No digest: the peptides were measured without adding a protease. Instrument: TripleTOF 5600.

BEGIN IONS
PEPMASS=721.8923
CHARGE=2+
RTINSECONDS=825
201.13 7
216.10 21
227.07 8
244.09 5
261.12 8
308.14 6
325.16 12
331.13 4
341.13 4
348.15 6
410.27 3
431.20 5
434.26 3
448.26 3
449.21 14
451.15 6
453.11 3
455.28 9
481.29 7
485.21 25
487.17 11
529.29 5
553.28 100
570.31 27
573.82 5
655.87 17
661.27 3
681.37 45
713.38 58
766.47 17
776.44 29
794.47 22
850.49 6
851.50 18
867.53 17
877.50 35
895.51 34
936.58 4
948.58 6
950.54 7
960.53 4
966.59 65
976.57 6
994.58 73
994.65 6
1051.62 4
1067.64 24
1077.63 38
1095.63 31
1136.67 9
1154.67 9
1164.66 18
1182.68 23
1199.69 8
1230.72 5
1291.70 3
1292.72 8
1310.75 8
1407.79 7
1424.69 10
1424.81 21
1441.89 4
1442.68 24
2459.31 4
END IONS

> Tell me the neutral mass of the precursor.
From (m/z − 1.00728) × 2 we get 1441.770 Da.

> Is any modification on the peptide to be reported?
Yes. To be listed: cyclisation to pyroglutamate on the N-terminus.

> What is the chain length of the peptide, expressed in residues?
The peptide is 13 residues long.

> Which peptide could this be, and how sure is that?
[Gln->pyro-Glu]-QGRLDKLTVTSQN 99%

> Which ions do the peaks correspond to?
201.13 -> internal TV; 261.12 -> y2; 308.14 -> b3-NH3; 325.16 -> b3; 331.13 -> y3-NH3; 348.15 -> y3; 431.20 -> y4-H2O; 448.26 -> b8^2; 449.21 -> y4; 553.28 -> b5; 655.87 -> b12^2; 681.37 -> b6; 713.38 -> p-NH3^2; 766.47 -> a7; 776.44 -> b7-H2O; 794.47 -> b7; 877.50 -> b8-H2O; 895.51 -> b8; 966.59 -> a9; 976.57 -> b9-H2O; 994.58 -> b9; 1067.64 -> a10; 1077.63 -> b10-H2O; 1095.63 -> b10; 1154.67 -> a11; 1164.66 -> b11-H2O; 1182.68 -> b11; 1292.72 -> b12-H2O; 1310.75 -> b12

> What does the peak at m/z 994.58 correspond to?
At m/z 994.58 the ion is b9, which denotes the first 9 residues (QGRLDKLTV), charge 1+.

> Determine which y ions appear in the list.
y2, y3 and y4.